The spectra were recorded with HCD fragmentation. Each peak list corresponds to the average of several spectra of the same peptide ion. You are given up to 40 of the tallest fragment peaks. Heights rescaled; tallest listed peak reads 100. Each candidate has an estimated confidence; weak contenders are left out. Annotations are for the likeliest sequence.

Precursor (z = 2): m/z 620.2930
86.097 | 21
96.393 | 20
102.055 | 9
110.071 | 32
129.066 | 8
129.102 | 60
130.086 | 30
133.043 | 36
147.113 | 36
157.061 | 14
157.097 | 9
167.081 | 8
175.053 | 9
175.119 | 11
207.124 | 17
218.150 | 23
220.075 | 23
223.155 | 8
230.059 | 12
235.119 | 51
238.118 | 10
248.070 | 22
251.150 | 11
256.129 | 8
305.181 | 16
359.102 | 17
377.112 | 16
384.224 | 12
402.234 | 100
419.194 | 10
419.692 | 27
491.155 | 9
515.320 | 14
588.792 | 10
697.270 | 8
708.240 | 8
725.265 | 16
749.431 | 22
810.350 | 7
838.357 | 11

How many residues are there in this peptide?
The peptide has 11 residues.

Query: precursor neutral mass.
1238.571 Da, from (m/z − 1.00728) × 2.

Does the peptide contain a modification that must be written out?
Yes, it bears carbamidomethylation on C1.

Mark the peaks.
147.113,y1
218.150,y2
305.181,y3
402.234,y4
515.320,y5
749.431,y7
248.070,b2
377.112,b3
491.155,b4
725.265,b6
838.357,b7
129.102,y1-18
130.086,y1-17
384.224,y4-18
230.059,b2-18
359.102,b3-18
708.240,b6-17
133.043,a1
220.075,a2
697.270,a6
810.350,a7
207.124,internal PH-28
223.155,internal HI-28
235.119,internal PH
238.118,internal PSA-18
251.150,internal HI
256.129,internal PSA
86.097,Imm-L/I
102.055,Imm-E
110.071,Imm-H

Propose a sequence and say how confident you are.
C[Carbamidomethyl]SENPHIPSAK - firm